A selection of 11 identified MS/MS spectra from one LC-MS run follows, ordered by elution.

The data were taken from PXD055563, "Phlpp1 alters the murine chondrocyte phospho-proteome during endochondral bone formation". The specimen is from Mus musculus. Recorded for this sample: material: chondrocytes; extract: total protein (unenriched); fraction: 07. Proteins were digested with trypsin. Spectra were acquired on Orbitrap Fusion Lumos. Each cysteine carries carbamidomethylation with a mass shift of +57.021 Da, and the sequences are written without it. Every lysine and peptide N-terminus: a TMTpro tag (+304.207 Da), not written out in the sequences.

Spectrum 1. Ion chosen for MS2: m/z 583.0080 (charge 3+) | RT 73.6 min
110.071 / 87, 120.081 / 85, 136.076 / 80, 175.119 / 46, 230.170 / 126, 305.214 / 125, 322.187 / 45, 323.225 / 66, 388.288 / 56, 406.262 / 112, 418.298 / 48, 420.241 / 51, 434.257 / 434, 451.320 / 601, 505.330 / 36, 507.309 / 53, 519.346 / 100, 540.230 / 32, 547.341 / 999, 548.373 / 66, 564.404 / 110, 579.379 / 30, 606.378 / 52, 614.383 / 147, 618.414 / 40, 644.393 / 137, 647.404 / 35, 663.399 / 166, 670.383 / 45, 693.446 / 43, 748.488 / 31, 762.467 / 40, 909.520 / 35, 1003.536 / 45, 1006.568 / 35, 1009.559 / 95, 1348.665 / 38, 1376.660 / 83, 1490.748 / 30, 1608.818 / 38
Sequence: ELPPPSEEIK
Match confidence: strong
Not ruled out: none in contention
Bonds covered: 8 of 9; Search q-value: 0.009; Species: Mus musculus
Assignments: intact tag 305.214; a1 406.262; b1 434.257; y1 451.320; a2 519.346; int(PPSEE) 540.230; b2 547.341; y2 564.404; b3 644.393; y3 693.446; y5 909.520; y6 1006.568

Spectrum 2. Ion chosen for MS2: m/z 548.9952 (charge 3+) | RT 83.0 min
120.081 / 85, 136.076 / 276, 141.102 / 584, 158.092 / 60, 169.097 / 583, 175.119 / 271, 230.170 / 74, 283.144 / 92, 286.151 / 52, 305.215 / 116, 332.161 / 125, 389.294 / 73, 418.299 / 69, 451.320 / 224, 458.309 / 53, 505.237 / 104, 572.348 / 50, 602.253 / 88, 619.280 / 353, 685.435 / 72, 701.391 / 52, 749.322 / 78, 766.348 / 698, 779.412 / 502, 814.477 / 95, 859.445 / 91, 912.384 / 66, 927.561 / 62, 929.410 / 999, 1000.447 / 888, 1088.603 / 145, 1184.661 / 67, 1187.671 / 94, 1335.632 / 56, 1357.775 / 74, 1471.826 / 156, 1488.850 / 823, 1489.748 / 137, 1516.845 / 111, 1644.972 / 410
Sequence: RQELEQVLGIR
Match confidence: strong
Not ruled out: none in contention
Bonds covered: 8 of 10; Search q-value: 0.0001; Species: Mus musculus
Assignments: y1-NH3 158.092; y1 175.119; intact tag 305.215; y4 458.309; b2-NH3 572.348; y6 685.435; b3-NH3 701.391; y7 814.477; y8 927.561; b6 1088.603; y10 1184.661; b7 1187.671; b9 1357.775; precursor 1644.972

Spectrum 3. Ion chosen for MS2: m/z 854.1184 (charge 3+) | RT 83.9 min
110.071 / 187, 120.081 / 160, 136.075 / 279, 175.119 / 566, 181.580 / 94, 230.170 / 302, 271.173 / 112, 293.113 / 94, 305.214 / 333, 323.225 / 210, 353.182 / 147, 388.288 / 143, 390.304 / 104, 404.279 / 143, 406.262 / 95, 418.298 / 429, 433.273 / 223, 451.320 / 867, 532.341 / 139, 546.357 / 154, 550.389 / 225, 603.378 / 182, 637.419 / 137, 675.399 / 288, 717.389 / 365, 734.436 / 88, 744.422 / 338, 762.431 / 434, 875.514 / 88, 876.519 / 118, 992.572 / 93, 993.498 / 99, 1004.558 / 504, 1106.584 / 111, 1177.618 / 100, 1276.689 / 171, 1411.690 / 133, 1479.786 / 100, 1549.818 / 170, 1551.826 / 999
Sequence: LQESIEYEDLGNNNSVK
Match confidence: very strong
Not ruled out: none in contention
Bonds covered: 10 of 16; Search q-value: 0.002; Species: Mus musculus
Assignments: Imm-Y 136.075; int(EY) 293.113; intact tag 305.214; a1 390.304; b1 418.298; y1 451.320; b2 546.357; y2 550.389; y3 637.419; b3 675.399; y4-NH3 734.436; b4-H2O 744.422; b4 762.431; b5 875.514; b6 1004.558; b9 1411.690

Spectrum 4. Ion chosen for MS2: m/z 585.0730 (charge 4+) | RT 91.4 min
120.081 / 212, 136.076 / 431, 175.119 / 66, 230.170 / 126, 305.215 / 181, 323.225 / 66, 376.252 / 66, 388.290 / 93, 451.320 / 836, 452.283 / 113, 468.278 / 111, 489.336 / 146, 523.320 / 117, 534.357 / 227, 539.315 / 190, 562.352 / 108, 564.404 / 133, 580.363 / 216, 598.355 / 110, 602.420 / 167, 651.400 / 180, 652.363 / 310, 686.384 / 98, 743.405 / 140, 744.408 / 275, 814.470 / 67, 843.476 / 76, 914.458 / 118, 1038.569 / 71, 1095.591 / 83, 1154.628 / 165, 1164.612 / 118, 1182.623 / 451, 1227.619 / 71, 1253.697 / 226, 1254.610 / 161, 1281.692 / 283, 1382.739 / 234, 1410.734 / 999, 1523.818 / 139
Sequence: RFGFPEGSVELYAEK
Match confidence: very strong
Not ruled out: none in contention
Bonds covered: 9 of 14; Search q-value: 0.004; Species: Mus musculus
Assignments: Imm-F 120.081; Imm-Y 136.076; intact tag 305.215; y1 451.320; y2-H2O 562.352; y2 580.363; y3 651.400; y4 814.470; b6 1038.569; b7 1095.591; a8 1154.628; b8-H2O 1164.612; b8 1182.623; a9 1253.697; b9 1281.692; a10 1382.739; b10 1410.734; b11 1523.818

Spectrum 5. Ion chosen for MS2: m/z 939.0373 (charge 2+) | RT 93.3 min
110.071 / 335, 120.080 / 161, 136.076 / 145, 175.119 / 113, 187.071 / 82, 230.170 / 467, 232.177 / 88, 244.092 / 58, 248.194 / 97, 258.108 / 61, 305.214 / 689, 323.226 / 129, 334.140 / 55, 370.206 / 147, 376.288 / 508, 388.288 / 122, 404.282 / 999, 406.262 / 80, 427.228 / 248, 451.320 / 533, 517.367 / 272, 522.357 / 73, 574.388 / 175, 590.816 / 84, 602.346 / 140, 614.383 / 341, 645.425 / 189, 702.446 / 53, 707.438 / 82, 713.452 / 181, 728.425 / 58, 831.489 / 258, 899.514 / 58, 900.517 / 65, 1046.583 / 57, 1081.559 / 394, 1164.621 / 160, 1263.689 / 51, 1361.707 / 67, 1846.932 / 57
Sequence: VIGAGEFGEVYK
Match confidence: very strong
Not ruled out: none in contention
Bonds covered: 10 of 11; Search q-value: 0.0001
Assignments: Imm-F 120.080; Imm-Y 136.076; int(GE) 187.071; int(AGE) 258.108; intact tag 305.214; int(GEF) 334.140; a1 376.288; b1 404.282; y1 451.320; b2 517.367; b3 574.388; y2 614.383; b4 645.425; b5 702.446; y3 713.452; b6 831.489; y5 899.514; y5+i 900.517; y6 1046.583; b9 1164.621; b10 1263.689

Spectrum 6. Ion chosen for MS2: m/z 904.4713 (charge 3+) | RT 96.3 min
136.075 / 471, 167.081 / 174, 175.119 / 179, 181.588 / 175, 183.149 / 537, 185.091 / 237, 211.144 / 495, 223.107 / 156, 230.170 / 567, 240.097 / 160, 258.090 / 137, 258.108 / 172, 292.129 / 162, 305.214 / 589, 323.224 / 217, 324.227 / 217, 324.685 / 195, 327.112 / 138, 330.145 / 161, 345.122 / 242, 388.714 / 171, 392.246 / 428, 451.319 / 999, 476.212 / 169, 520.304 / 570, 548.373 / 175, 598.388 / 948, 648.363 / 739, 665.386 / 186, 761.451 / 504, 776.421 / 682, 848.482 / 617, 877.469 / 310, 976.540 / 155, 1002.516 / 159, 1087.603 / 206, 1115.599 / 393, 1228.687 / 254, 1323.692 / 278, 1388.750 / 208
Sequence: SQQQEPLLCPSYQSYFK
Match confidence: very strong
Not ruled out: none in contention
Bonds covered: 13 of 16; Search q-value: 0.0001
Assignments: Imm-Y 136.075; int(PS-H2O) 167.081; int(PL-CO) 183.149; int(PS) 185.091; int(PL) 211.144; int(QE-H2O) 240.097; int(CP) 258.090; int(QE) 258.108; int(YQ) 292.129; intact tag 305.214; int(PLL) 324.227; int(CPS-H2O) 327.112; int(CPS) 345.122; b1 392.246; y1 451.319; int(PSYQ) 476.212; b2 520.304; y2 598.388; b3 648.363; y3 761.451; b4 776.421; y4 848.482; y5 976.540; b6 1002.516; a7 1087.603; b7 1115.599; b8 1228.687; y8 1323.692

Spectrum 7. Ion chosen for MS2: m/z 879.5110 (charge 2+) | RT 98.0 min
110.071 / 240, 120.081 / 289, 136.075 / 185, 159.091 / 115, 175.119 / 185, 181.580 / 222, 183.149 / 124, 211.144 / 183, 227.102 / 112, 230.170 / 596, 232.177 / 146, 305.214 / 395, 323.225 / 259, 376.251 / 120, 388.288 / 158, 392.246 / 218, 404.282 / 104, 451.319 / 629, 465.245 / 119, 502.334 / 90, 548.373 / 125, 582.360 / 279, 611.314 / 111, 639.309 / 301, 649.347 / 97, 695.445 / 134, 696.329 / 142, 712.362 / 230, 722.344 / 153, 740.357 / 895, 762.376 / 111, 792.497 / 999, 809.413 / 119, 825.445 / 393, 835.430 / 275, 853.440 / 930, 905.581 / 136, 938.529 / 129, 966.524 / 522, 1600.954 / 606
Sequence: SSCTIIPLMK
Match confidence: very strong
Not ruled out: none in contention
Bonds covered: 8 of 9; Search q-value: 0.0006; Species: Mus musculus
Assignments: int(IP-CO) 183.149; int(IP) 211.144; intact tag 305.214; b1 392.246; y1 451.319; y2 582.360; a3 611.314; b3 639.309; y3 695.445; a4 712.362; b4-H2O 722.344; b4 740.357; y4 792.497; a5 825.445; b5-H2O 835.430; b5 853.440; y5 905.581; a6 938.529; b6 966.524

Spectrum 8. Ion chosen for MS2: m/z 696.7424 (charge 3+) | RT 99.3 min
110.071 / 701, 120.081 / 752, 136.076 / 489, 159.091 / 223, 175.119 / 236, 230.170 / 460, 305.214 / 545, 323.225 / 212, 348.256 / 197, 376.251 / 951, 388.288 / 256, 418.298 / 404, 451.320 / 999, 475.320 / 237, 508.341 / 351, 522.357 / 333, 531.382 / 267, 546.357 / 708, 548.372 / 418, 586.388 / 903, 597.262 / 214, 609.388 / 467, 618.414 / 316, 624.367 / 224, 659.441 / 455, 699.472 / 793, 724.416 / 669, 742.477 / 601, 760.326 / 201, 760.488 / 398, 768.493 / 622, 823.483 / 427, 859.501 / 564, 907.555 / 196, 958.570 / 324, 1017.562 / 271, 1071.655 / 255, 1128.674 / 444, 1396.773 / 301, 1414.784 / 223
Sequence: APIICVLGHVDTGK
Match confidence: very strong
Not ruled out: none in contention
Bonds covered: 12 of 13; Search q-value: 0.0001; Species: Mus musculus
Assignments: Imm-H 110.071; intact tag 305.214; a1 348.256; b1 376.251; y1 451.320; y2 508.341; b3 586.388; y3 609.388; b9-H2O(2+) 624.367; b4 699.472; y4 724.416; y5 823.483; b5 859.501; b6 958.570; y7 1017.562; b7 1071.655; b8 1128.674

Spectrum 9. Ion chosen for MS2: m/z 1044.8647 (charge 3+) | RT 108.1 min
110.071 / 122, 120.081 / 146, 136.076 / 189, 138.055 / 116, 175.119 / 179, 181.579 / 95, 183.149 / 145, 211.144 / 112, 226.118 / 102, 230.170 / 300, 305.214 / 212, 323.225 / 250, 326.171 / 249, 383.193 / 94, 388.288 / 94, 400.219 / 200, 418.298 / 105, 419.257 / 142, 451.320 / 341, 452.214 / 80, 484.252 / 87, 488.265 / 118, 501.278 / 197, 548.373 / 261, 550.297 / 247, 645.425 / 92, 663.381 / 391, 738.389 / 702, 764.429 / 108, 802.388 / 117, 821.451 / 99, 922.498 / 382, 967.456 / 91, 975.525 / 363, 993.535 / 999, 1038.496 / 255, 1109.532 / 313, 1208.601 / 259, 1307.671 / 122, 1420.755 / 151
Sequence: NMITGTAPLDGCILVVAANDGPM[Oxidation]PQTR
Match confidence: strong
Not ruled out: none in contention
Bonds covered: 10 of 26; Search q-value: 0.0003; Species: Mus musculus
Assignments: y1 175.119; intact tag 305.214; int(PLD) 326.171; int(PLDG) 383.193; b1 419.257; y4-NH3 484.252; y4 501.278; b2 550.297; b3 663.381; y7-CH4SO 738.389; b4 764.429; y7 802.388; b5 821.451; b6 922.498; y9-CH4SO 967.456; b7-H2O 975.525; b7 993.535; y10-CH4SO 1038.496; y11-CH4SO 1109.532; y12-CH4SO 1208.601; y13-CH4SO 1307.671; y14-CH4SO 1420.755

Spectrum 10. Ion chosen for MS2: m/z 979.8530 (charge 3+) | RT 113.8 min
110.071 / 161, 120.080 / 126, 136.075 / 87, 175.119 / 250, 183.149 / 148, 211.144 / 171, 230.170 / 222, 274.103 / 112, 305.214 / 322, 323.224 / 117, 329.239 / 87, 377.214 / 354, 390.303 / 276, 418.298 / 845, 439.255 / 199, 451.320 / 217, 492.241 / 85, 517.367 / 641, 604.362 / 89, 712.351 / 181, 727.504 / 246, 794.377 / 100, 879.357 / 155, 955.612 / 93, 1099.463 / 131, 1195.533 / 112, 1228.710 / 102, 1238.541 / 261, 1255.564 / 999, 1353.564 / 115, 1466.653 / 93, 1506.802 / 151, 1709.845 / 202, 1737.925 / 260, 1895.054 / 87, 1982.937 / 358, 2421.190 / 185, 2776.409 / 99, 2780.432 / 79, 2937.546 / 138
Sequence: LVPLLDTGDIIIDGGNSEYRDTTR
Match confidence: strong
Not ruled out: none in contention
Bonds covered: 9 of 23; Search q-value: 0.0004; Species: Mus musculus
Assignments: Imm-Y 136.075; y1 175.119; int(PL-CO) 183.149; int(PL) 211.144; int(DTG) 274.103; intact tag 305.214; y3 377.214; a1 390.303; b1 418.298; int(PLLD) 439.255; y4 492.241; b2 517.367; b4 727.504; y6-NH3 794.377; b6 955.612; b9 1228.710; y11-NH3 1238.541; y11 1255.564; y12-NH3 1353.564; y13-NH3 1466.653; y15 1709.845; y18 1982.937; y22 2421.190; precursor 2937.546

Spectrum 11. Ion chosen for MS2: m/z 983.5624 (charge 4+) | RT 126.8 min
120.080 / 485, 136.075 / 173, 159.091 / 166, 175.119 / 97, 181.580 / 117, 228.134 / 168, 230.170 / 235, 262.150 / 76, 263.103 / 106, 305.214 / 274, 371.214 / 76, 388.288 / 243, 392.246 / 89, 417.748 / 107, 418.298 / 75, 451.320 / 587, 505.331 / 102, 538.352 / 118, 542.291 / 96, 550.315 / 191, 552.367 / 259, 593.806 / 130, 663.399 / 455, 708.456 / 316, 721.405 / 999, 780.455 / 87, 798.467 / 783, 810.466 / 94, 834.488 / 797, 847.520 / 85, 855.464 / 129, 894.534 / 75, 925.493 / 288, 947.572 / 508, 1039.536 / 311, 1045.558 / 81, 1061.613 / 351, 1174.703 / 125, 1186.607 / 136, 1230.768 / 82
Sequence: SITDIINIGIGGSDLGPLM[Oxidation]VTEALKPYSK
Match confidence: strong
Not ruled out: none in contention
Bonds covered: 11 of 28; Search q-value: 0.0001
Assignments: Imm-Y 136.075; int(IN) 228.134; intact tag 305.214; b1 392.246; y1 451.320; b2 505.331; y2 538.352; b4 721.405; y4-H2O 780.455; y4 798.467; b5 834.488; b6 947.572; b7 1061.613; b8 1174.703; y5 1230.768